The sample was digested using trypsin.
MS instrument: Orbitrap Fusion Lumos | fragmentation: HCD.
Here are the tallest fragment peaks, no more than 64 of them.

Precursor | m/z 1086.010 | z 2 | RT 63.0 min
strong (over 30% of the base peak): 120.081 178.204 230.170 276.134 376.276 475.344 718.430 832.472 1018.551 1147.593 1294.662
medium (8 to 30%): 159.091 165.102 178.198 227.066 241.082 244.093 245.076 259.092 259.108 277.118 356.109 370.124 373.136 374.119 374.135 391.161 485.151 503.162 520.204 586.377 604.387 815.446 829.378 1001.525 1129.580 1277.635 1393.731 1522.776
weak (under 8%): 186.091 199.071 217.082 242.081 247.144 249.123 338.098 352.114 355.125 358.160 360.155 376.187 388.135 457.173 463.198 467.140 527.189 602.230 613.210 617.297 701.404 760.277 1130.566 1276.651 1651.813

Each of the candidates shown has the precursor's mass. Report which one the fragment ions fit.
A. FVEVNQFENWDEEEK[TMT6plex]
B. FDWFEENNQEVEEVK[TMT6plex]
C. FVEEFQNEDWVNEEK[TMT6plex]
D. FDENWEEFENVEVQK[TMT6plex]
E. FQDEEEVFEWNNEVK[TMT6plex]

The answer is E, FQDEEEVFEWNNEVK[TMT6plex].

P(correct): 99%
Assigned peaks: 120.081 -> immonium F, 159.091 -> immonium W, 217.082 -> internal-DE-CO, 227.066 -> internal-DE-H2O, 230.170 -> intact tag, 241.082 -> internal-EE-H2O, 244.093 -> internal-QD, 245.076 -> internal-DE, 247.144 -> internal-VF, 249.123 -> internal-FE-CO, 259.092 -> internal-EE, 259.108 -> b2-NH3, 276.134 -> b2, 277.118 -> internal-FE, 355.125 -> internal-QDE-H2O, 356.109 -> internal-DEE-H2O, 358.160 -> internal-EEV, 370.124 -> internal-EEE-H2O, 373.136 -> internal-QDE, 374.119 -> internal-DEE, 374.135 -> b3-NH3, 376.187 -> internal-EVF, 376.276 -> y1, 388.135 -> internal-EEE, 391.161 -> b3, 463.198 -> internal-FEW, 475.344 -> y2, 503.162 -> internal-DEEE, 520.204 -> b4, 586.377 -> y3-H2O, 604.387 -> y3, 701.404 -> y4-NH3, 718.430 -> y4, 760.277 -> b6-H2O, 815.446 -> y5-NH3, 832.472 -> y5, 1001.525 -> y6-NH3, 1018.551 -> y6, 1129.580 -> y7-H2O, 1130.566 -> y7-NH3, 1147.593 -> y7, 1276.651 -> y8-H2O, 1277.635 -> y8-NH3, 1294.662 -> y8, 1393.731 -> y9, 1522.776 -> y10, 1651.813 -> y11